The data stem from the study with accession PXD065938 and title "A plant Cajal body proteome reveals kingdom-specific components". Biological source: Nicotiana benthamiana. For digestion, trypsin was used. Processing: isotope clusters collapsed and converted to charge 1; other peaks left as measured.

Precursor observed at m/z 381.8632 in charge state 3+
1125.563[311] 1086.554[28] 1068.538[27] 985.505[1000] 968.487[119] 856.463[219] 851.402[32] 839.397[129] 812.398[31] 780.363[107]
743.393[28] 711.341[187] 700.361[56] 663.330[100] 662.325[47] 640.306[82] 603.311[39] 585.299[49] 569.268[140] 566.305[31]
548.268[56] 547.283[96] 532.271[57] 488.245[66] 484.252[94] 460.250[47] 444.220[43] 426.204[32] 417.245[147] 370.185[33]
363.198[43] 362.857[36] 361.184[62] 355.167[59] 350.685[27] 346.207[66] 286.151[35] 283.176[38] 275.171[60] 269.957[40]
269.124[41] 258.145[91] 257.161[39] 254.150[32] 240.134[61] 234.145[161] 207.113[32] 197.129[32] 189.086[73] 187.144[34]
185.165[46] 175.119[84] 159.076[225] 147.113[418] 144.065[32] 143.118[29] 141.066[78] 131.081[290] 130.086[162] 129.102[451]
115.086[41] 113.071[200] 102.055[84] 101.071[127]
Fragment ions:
* 147.113 = y1 +K
* 275.171 = y2 +Q
* 346.207 = y3 +A
* 417.245 = y4 +A
* 532.271 = y5 +D
* 603.311 = y6 +A
* 700.361 = y7 +P
* 350.685 = y7++
* 856.463 = y8 +R
* 985.505 = y9 +E
* 1086.554 = y10 +T
* 362.857 = y10+++
* 159.076 = b2 +GT
* 444.220 = b4 +ER
* 129.102 = y1-H2O
* 130.086 = y1-NH3
* 257.161 = y2-H2O
* 258.145 = y2-NH3
* 585.299 = y6-H2O
* 968.487 = y9-NH3
* 484.252 = y9-H2O++
* 1068.538 = y10-H2O
* 141.066 = b2-H2O
* 426.204 = b4-H2O
* 355.167 = b7-H2O++
* 780.363 = b8-H2O
* 851.402 = b9-H2O
* 131.081 = a2
* 286.151 = int. ER
* 101.071 = imm. Q
* 102.055 = imm. E
Best hit: GTERPADAAQK
P(correct): 0.99
Alternatives: none
PTMs: none
Molecular formula: C46H78N16O18
Calculated mass: 1142.5680 Da
Precursor mass error: -0.2 ppm
Share of listed intensity explained: 64%
Backbone bonds with an ion: 10 of 10
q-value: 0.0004